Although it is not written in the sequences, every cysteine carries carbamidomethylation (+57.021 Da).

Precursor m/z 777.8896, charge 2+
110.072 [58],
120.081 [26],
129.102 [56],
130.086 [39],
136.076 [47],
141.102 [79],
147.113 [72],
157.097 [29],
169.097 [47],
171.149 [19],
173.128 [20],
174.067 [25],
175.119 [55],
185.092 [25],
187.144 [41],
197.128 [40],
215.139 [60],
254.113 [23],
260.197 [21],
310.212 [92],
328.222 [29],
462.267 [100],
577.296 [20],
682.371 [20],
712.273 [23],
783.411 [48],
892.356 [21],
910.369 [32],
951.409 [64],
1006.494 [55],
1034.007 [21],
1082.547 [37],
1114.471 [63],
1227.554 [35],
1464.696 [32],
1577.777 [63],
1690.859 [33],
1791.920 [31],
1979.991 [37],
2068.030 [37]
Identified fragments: 129.102: y1-H2O | 130.086: y1-NH3 | 136.076: immonium Y | 147.113: y1 | 187.144: a2 | 197.128: b2-H2O | 215.139: b2 | 260.197: y2 | 310.212: b3-H2O | 328.222: b3 | 951.409: y8 | 1114.471: y9 | 1227.554: y10
Shortlist:
* LTILYGEECSELK | 99%
PTMs: only the fixed ones
Mass error: -0.0 ppm
Cleavages seen: 6 of 12
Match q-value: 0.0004

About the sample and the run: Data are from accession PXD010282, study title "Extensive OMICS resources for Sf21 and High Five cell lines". Species listed for the study: Spodoptera frugiperda and Trichoplusia ni. Recorded for this sample: strain: Sf21; material: cells; extract: tryptic peptides, high pH reversed-phase prefractionated; method: MaxQuant Andromeda peak list, HCD FTMS. enzyme=trypsin. The peak lists were processed by MaxQuant, which moves fragments of known charge to their 1+ m/z.